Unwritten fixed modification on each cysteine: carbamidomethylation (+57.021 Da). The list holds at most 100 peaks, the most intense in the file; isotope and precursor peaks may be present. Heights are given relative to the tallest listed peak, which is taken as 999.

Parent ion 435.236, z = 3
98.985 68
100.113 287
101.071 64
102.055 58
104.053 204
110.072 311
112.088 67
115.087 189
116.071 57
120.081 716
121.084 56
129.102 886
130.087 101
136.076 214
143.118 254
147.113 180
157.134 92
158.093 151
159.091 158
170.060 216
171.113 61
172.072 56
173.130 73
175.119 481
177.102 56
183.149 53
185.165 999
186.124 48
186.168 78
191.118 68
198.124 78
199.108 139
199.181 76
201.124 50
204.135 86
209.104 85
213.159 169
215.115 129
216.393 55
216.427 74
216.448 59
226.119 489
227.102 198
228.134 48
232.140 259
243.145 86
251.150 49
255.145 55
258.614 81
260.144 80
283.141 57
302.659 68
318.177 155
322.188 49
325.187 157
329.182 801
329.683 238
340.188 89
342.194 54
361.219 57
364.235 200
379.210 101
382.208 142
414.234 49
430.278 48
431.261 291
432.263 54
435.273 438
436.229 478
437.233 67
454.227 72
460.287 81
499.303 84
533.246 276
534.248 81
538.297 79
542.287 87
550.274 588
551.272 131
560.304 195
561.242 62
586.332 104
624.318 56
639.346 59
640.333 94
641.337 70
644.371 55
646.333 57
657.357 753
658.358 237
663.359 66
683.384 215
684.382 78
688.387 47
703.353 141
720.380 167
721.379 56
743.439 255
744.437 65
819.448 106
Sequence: MKPQVGINGFGR
P(correct): 98%
Formula: C57H94N18O15S
Theoretical neutral mass: 1302.6867 Da
Matched intensity: 26%
Bonds covered: 8 of 11
Order not fixed by the main ion series: M1-K2, P3-Q4, N8-G9
Fragment matches:
  120.081 imm(F)
  550.274 y5
  175.119 y1
  533.246 y5-NH3
  232.140 y2
  104.053 imm(M)
  720.380 y7
  325.187 internal-PQV
  158.093 y1-NH3
  382.208 internal-PQVG
  703.353 y7-NH3
  551.272 y5 isotope
  215.115 y2-NH3
  819.448 y8
  379.210 y3
  534.248 y5-NH3 isotope
  260.144 b2
  112.088 imm(R-NH3)
  663.359 y6
  101.071 imm(Q)
  646.333 y6-NH3
  721.379 y7 isotope
  121.084 imm(F) isotope
  624.318 b6-NH3

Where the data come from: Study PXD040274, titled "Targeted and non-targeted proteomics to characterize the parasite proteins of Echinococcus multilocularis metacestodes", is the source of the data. Taxon: Echinococcus multilocularis. Recorded for this sample: material: metacestode vesicle tissue; method: nanoLC C18, Q Exactive, data-dependent label-free. Proteins were digested with trypsin. Acquired with HCD fragmentation.